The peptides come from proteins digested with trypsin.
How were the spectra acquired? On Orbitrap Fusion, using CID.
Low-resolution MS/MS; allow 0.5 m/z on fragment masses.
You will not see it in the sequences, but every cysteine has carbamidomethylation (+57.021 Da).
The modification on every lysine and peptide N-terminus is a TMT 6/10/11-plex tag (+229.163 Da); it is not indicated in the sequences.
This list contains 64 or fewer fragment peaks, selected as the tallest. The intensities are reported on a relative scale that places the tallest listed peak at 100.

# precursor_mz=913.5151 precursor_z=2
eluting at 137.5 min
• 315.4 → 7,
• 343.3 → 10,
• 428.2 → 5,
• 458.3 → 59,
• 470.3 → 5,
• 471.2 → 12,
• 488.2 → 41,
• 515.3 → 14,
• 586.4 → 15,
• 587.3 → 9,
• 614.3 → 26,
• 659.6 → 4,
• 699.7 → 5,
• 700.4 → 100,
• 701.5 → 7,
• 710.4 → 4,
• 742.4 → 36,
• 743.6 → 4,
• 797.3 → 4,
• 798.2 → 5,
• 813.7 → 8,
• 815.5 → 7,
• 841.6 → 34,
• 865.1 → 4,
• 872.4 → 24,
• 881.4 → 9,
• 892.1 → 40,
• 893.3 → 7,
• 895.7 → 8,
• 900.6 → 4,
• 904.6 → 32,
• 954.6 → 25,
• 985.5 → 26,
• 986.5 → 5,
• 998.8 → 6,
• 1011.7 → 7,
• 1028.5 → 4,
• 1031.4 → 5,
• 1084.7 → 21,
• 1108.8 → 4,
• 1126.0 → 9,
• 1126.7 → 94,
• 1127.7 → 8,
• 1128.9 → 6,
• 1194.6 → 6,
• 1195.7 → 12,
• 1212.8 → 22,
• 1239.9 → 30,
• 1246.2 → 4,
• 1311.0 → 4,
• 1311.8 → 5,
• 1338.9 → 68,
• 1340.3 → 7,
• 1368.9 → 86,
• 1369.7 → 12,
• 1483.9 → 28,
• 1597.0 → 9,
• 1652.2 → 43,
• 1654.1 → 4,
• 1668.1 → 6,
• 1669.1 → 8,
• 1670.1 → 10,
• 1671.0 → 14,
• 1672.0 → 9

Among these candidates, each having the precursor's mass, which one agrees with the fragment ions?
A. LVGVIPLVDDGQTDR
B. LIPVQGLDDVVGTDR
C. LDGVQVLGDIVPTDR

C, i.e. LDGVQVLGDIVPTDR. How many b and y ions does each candidate match? 4 for A, 4 for B and 23 for C.

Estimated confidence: 99%
Assigned peaks:
| m/z | ion |
|---|---|
| 315.4 | a(1) |
| 343.3 | b(1) |
| 458.3 | b(2) |
| 470.3 | y(4)-H2O |
| 471.2 | y(4)-NH3 |
| 488.2 | y(4) |
| 515.3 | b(3) |
| 586.4 | a(4) |
| 614.3 | b(4) |
| 700.4 | y(6) |
| 701.5 | y(6) isotope |
| 742.4 | b(5) |
| 743.6 | b(5) isotope |
| 797.3 | y(7)-H2O |
| 813.7 | a(6) |
| 815.5 | y(7) |
| 841.6 | b(6) |
| 872.4 | y(8) |
| 904.6 | parent-H2O^2 |
| 954.6 | b(7) |
| 985.5 | y(9) |
| 986.5 | y(9) isotope |
| 1011.7 | b(8) |
| 1084.7 | y(10) |
| 1108.8 | b(9)-H2O |
| 1126.7 | b(9) |
| 1127.7 | b(9) isotope |
| 1194.6 | y(11)-H2O |
| 1195.7 | y(11)-NH3 |
| 1212.8 | y(11) |
| 1239.9 | b(10) |
| 1311.0 | a(11) |
| 1311.8 | y(12) |
| 1338.9 | b(11) |
| 1368.9 | y(13) |
| 1369.7 | y(13) isotope |
| 1483.9 | y(14) |
| 1652.2 | b(14) |